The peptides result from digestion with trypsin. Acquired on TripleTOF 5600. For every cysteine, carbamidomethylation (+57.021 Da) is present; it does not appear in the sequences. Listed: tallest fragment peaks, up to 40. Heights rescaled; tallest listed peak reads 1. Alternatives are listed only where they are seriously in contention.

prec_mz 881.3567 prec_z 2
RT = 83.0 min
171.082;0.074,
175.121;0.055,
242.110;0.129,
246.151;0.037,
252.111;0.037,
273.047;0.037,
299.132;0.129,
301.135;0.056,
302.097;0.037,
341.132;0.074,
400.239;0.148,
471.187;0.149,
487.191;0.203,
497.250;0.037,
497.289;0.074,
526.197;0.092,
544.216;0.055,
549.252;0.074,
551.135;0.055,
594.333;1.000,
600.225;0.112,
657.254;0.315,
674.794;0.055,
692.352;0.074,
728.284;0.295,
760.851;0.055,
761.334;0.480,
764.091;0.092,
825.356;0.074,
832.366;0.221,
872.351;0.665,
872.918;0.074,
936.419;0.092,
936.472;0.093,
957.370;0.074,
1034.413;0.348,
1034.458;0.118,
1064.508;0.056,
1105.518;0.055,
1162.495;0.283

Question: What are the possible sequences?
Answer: [Acetyl]-AGAGDGEGAGSES[Phospho]PPPGAR
ID confidence: fairly confident
Other possibilities: [Acetyl]-AGAGDGEGAGS[Phospho]ESPPPGAR [doubtful]

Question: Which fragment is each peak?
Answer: 175.121 is y1 | 242.110 is b3 | 246.151 is y2 | 299.132 is b4 | 302.097 is internal-DGE | 471.187 is b6 | 497.289 is y5 | 594.333 is y6 | 600.225 is b7 | 657.254 is b8 | 728.284 is b9 | 761.334 is y7 | 832.366 is precursor-H3PO4++ | 872.351 is b11 | 936.472 is y10-H3PO4 | 1034.413 is y10 | 1064.508 is y12-H3PO4 | 1162.495 is y12